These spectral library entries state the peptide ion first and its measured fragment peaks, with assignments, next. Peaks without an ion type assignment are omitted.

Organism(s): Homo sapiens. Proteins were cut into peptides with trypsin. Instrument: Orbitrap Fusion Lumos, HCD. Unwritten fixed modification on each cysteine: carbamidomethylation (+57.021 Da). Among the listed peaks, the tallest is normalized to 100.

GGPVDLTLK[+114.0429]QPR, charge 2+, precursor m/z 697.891
169.133 27 internal-PV-CO
175.118 5 y1
197.129 4 internal-PV
212.102 25 b3
272.170 27 y2
283.175 29 a4
311.172 7 b4
312.155 22 internal-PVD
369.176 6 internal-GPVD
398.203 9 a5
400.230 22 y3
408.187 9 b5-H2O
426.200 14 b5
511.286 7 a6
539.280 7 b6
622.318 7 b7-H2O
631.859 6 y10-H2O^2+
640.870 23 y10^2+
642.367 38 y4
689.385 5 precursor-NH3^2+
755.450 49 y5
856.497 82 y6
969.581 56 y7
1066.595 6 y8-H2O
1084.607 100 y8
1183.678 17 y9
Confidence: confident, 99%

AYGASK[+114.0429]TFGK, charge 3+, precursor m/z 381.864
120.080 20 imm F
129.065 10 internal-GA
129.102 33 y1-H2O
130.086 13 y1-NH3
136.075 100 imm Y
147.112 16 y1
186.125 5 y2-H2O
204.134 25 y2
207.112 56 a2
292.127 5 b3
330.178 7 internal-SK[+114.0429]
351.202 13 y3
452.251 19 y4
781.412 9 y6
852.461 8 y7
Confidence: confident, 99%

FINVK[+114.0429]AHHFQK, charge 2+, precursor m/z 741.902
233.165 100 a2
261.158 45 b2
375.202 84 b3
422.243 38 y3
505.268 35 y7^2+
611.825 73 y9^2+
696.364 45 y5
733.393 35 precursor-NH3^2+
767.388 40 y6
1009.518 68 y7
1108.605 41 y8
1222.631 58 y9
Confidence: confident, 99%

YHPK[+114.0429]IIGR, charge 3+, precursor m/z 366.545
110.071 33 imm H
112.086 5 imm R-NH3
136.075 32 imm Y
158.092 13 y1-NH3
175.118 46 y1
215.113 12 y2-NH3
232.140 50 y2
273.134 33 a2
301.129 100 b2
328.195 5 y3-NH3
340.196 6 internal-PK[+114.0429]
345.224 78 y3
399.253 20 y6^2+
458.309 49 y4
700.448 17 y5
Confidence: confident, 99%

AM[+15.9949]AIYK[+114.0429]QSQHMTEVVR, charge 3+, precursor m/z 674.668
219.079 44 b2
290.117 50 b3
603.347 25 y5
607.800 19 y10^2+
653.333 29 precursor-CH4SO^3+
728.868 27 y11^2+
734.394 20 y6
810.403 100 y12^2+
866.947 35 y13^2+
867.447 45 y13^2+ iso1
902.464 90 y14^2+
1086.530 31 y9
1214.607 32 y10
Confidence: confident, 99%